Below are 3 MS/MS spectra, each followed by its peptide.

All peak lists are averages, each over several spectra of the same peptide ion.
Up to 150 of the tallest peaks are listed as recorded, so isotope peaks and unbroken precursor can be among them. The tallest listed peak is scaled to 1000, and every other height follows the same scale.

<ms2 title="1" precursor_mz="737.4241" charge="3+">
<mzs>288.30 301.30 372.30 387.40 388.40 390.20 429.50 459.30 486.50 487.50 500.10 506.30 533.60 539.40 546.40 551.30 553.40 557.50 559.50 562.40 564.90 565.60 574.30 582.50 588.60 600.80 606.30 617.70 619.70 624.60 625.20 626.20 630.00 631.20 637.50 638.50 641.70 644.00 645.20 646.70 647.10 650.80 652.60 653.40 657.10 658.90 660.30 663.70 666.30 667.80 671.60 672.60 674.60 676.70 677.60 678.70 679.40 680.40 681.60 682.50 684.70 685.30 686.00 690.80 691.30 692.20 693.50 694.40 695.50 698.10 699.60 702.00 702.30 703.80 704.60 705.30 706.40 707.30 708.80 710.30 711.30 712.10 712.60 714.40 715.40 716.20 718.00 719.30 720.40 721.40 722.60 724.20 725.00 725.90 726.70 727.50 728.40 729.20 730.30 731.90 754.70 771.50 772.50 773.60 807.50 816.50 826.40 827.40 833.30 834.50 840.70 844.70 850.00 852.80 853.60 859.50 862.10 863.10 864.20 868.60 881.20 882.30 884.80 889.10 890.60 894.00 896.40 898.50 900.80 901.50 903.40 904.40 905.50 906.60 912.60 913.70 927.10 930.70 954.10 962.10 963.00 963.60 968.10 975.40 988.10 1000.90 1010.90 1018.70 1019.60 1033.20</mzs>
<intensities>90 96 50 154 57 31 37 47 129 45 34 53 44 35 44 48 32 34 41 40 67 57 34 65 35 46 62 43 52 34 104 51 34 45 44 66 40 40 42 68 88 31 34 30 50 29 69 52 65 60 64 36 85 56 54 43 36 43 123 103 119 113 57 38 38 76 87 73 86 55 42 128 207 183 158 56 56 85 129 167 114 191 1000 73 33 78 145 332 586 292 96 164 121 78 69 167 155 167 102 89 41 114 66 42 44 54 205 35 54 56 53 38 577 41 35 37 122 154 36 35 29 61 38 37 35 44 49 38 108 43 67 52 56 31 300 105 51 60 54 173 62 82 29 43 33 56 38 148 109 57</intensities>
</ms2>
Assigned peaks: 288.30 [y(2)], 387.40 [y(3)], 388.40 [y(3) isotope], 486.50 [y(4)], 487.50 [y(4) isotope], 574.30 [b(6)], 720.40 [b(14)++], 771.50 [y(7)], 772.50 [y(7) isotope], 863.10 [b(17)++], 898.50 [b(9)], 912.60 [b(18)++], 962.10 [b(19)++], 1018.70 [b(20)++]
Interpretation: VAGM[+15.9949]AKPNLIISVEGDLVVIR
Est. probability: 99%
Could also be: n/a
Protein: Fatty acid-binding protein, adipocyte (Fabp4, P70623)
Residues: 33-53

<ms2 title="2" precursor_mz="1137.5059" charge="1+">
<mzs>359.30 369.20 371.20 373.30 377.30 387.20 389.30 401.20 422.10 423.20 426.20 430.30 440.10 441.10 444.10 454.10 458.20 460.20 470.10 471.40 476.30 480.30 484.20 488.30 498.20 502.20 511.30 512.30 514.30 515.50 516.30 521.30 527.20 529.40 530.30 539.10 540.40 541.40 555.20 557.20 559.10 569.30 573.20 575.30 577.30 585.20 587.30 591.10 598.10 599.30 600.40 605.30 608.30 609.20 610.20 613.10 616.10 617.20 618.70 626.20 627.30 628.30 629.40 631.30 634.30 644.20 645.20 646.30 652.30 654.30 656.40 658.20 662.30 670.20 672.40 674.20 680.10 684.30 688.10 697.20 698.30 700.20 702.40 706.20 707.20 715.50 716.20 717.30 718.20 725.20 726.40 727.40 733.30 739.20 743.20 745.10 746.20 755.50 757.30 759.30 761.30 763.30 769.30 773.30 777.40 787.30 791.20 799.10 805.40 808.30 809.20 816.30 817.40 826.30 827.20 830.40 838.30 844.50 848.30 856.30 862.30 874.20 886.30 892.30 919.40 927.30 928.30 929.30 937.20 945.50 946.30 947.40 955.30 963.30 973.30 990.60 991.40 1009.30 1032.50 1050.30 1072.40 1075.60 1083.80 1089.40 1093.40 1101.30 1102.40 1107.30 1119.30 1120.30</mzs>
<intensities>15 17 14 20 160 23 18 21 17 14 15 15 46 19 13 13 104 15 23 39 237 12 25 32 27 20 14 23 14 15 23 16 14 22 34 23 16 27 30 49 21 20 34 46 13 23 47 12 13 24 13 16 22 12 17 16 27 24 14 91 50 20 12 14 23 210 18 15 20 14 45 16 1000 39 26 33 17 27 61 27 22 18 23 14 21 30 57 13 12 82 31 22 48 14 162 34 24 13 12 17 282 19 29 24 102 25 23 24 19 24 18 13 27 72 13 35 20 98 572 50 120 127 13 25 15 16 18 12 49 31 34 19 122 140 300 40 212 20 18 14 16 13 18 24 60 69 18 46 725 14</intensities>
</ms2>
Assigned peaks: 377.30 [y(3)], 458.20 [b(5)-H2O], 476.30 [y(4) or b(5)], 644.20 [b(6)-H2O], 645.20 [b(6)-H2O isotope], 662.30 [y(5) or b(6)], 743.20 [b(7)-H2O], 761.30 [b(7)], 777.40 [y(6)], 844.50 [b(8)-H2O], 848.30 [y(7)], 862.30 [b(8)], 963.30 [y(8) or a(9)], 973.30 [b(9)-H2O], 991.40 [b(9)], 1119.30 [prec-H2O]
Interpretation: SSDADWVTEK
Est. probability: 99%
Could also be: n/a

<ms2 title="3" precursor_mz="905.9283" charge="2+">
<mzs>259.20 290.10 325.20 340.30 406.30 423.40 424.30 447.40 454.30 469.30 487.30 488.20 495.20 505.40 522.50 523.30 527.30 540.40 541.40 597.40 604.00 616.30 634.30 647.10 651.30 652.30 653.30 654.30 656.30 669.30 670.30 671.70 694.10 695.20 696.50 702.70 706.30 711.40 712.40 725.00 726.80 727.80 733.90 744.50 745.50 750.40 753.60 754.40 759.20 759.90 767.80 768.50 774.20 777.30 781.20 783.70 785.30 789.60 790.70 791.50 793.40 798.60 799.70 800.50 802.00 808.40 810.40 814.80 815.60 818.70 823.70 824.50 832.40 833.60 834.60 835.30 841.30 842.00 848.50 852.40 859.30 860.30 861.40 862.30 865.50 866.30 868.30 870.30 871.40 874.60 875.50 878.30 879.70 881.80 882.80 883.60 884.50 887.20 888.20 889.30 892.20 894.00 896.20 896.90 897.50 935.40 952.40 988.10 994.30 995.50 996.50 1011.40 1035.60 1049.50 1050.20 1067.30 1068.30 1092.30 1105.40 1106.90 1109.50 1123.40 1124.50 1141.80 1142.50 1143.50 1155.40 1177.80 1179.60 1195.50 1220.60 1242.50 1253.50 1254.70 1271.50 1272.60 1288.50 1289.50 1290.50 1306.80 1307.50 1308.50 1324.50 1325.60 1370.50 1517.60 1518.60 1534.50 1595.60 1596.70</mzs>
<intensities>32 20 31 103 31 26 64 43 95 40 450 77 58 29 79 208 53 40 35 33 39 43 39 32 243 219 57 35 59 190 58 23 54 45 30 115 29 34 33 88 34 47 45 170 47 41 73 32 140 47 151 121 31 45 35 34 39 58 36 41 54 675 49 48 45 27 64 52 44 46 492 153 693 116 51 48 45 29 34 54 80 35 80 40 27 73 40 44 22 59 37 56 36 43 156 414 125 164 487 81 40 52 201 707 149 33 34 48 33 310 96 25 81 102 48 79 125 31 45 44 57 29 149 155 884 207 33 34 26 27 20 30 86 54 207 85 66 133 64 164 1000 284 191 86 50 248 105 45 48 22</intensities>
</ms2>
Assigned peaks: 424.30 [b(4)-NH3], 487.30 [y(4)], 488.20 [y(4) isotope], 523.30 [b(5)-NH3 or y(8)++], 540.40 [b(5)], 616.30 [y(5)], 651.30 [b(6)-H2O], 669.30 [b(6)], 670.30 [b(6) isotope], 744.50 [y(6)], 745.50 [y(6) isotope], 798.60 [y(13)++], 832.40 [b(14)++], 859.30 [y(7)], 860.30 [y(7) isotope], 896.90 [prec-H2O++], 935.40 [b(8)-NH3], 952.40 [b(8)], 1049.50 [b(9)-H2O], 1124.50 [y(9)-H2O], 1142.50 [y(9)], 1143.50 [y(9) isotope], 1195.50 [b(10)], 1253.50 [y(10)-H2O], 1254.70 [y(10)-H2O isotope], 1271.50 [y(10)], 1272.60 [y(10) isotope], 1307.50 [b(11)-NH3], 1308.50 [b(11)-NH3 isotope], 1324.50 [b(11)], 1325.60 [b(11) isotope], 1517.60 [b(13)-NH3], 1518.60 [b(13)-NH3 isotope]
Interpretation: QSPQVEPWDKEPLEE
Est. probability: 99%
Could also be: n/a
Protein: Pro-thyrotropin-releasing hormone (Trh, P01150)
Residues: 241-255

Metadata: The sample derives from Rattus norvegicus. How were the ions fragmented? By CID. Expect fragment mass errors of up to 0.5 m/z.